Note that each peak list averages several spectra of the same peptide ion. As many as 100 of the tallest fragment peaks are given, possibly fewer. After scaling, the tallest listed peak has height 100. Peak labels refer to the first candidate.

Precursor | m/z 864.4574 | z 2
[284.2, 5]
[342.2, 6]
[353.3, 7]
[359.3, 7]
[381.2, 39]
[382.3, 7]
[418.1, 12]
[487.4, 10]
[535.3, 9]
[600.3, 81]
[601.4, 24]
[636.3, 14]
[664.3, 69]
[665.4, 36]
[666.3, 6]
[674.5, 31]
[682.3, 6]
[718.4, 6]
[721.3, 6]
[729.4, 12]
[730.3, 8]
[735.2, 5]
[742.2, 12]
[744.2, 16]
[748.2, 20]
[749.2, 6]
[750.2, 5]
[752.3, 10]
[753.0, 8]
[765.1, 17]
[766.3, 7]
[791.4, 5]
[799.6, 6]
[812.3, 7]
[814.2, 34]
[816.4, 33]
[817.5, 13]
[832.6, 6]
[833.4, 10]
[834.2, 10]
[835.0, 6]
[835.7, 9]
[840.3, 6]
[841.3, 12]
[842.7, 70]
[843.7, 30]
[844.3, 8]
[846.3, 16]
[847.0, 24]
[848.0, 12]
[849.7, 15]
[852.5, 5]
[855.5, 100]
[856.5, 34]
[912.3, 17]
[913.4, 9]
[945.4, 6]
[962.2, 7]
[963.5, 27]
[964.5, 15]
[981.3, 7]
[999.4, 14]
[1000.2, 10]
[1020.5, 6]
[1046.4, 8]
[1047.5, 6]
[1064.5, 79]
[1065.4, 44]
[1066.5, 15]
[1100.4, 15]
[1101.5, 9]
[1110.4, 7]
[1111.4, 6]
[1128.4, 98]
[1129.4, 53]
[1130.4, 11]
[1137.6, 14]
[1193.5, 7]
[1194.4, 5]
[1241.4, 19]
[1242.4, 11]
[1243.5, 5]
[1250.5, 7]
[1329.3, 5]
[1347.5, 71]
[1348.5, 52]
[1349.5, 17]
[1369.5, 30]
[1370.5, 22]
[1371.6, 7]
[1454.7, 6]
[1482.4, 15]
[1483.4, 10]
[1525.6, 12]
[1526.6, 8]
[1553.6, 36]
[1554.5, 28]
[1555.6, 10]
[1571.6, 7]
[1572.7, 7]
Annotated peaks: 359.3 (y3), 600.3 (y5), 729.4 (y6), 816.4 (y7), 963.5 (y8), 1064.5 (y9), 1193.5 (y10), 1250.5 (y11), 1347.5 (y12), 674.5 (y12(2+)), 752.3 (y13(2+)), 381.2 (b3), 535.3 (b5), 664.3 (b6), 912.3 (b8), 999.4 (b9), 1128.4 (b10), 1241.4 (b11), 1369.5 (b12), 1553.6 (b14), 342.2 (y3-NH3), 945.4 (y8-H2O), 748.2 (b7-NH3), 1110.4 (b10-H2O), 353.3 (a3), 636.3 (a6), 1454.7 (a13), 855.5 (precursor-H2O(2+)), 382.3 (b3 iso1), 601.4 (y5 iso1), 665.4 (b6 iso1), 749.2 (b7-NH3 iso1), 817.5 (y7 iso1), 913.4 (b8 iso1), 964.5 (y8 iso1), 1065.4 (y9 iso1), 1129.4 (b10 iso1), 1194.4 (y10 iso1), 1242.4 (b11 iso1), 1348.5 (y12 iso1), 1370.5 (b12 iso1), 1554.5 (b14 iso1)
Possible sequences:
* Q(pyro)LRPGETFSELQLAR (99%)
Mods: cyclisation to pyroglutamate on Q1
Molecular formula: C76H122N22O24
Theoretical neutral mass: 1726.9002 Da
Bond coverage: 12 of 14
Source protein: Probable HTH-type transcriptional regulator LgoR (lgoR, P39399)
Position in protein: 103-117
Organism: Escherichia coli

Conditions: Organism of origin: Escherichia coli. Fragmented by CID. Fragments were measured at unit resolution, so match them within 0.5 m/z.